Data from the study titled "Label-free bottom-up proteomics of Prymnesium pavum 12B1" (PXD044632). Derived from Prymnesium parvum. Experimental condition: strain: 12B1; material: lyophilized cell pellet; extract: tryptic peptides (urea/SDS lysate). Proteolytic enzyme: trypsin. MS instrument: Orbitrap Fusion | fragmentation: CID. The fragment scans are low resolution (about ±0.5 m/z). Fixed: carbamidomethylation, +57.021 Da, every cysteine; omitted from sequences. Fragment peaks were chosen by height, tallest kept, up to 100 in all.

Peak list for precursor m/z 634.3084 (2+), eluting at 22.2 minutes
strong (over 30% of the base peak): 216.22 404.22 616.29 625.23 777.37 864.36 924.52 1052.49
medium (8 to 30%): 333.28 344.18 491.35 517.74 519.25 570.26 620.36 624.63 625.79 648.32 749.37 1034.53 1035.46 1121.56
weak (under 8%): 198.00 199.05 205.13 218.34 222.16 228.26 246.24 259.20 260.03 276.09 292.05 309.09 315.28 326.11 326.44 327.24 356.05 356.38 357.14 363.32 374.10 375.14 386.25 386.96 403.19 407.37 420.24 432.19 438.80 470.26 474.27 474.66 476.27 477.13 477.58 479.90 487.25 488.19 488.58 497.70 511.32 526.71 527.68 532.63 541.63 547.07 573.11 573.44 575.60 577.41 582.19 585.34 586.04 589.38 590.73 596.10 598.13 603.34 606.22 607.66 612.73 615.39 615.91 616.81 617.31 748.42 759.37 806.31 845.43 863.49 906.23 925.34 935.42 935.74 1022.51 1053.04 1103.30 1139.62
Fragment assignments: b2 at 216.22 | y2 at 246.24 | y3-H2O at 315.28 | b3-H2O at 326.11 | b3-NH3 at 327.24 | y3 at 333.28 | b3 at 344.18 | y4-H2O at 386.25 | y4 at 404.22 | b4-NH3 at 474.27 | b4 at 491.35 | y9-H2O++ at 517.74 | y5 at 519.25 | b5-NH3 at 603.34 | b5 at 620.36 | prec-H2O++ at 625.23 | y6 at 648.32 | b6 at 749.37 | y7-H2O at 759.37 | y7 at 777.37 | b7 at 864.36 | y8 at 924.52 | y8 iso1 at 925.34 | b8 at 935.42 | b9 at 1022.51 | y9-H2O at 1034.53 | y9-NH3 at 1035.46 | y9 at 1052.49 | b10 at 1121.56
Likeliest peptide: SKQFEEDASVK - 0.99
PTMs: none | Chemical formula: C54H86N14O21 | Matched intensity: 68% | Cleavages seen: 9 of 10